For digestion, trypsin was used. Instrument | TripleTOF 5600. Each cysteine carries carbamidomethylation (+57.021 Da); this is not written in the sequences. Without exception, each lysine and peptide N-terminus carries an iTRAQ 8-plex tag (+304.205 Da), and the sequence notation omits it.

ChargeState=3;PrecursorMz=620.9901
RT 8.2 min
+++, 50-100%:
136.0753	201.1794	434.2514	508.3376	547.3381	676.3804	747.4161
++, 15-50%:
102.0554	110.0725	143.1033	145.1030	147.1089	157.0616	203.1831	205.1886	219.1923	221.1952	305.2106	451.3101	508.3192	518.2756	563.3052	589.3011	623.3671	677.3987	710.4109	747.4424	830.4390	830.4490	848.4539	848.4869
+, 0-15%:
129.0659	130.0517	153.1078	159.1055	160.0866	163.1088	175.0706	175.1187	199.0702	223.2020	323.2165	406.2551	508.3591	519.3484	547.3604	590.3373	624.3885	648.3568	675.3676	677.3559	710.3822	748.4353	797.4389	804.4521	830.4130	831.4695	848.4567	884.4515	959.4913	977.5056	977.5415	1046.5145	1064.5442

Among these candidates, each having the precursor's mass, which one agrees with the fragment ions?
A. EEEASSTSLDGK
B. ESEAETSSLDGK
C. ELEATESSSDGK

C fits best. In terms of matched b and y ions, the counts are 5 for A, 4 for B and 13 for C.

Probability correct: 0.99
Peaks accounted for:
- y1, 451.3101
- y2, 508.3376
- y3, 623.3671
- y4, 710.4109
- y5, 797.4389
- y6, 884.4515
- b1, 434.2514
- b2, 547.3381
- b3, 676.3804
- b4, 747.4161
- b5, 848.4567
- b6, 977.5056
- b7, 1064.5442
- b5-H2O, 830.4490
- b6-H2O, 959.4913
- b7-H2O, 1046.5145
- a1, 406.2551
- a2, 519.3484
- int(SS-H2O), 157.0616
- int(SS), 175.0706
- immonium E, 102.0554
- intact tag, 305.2106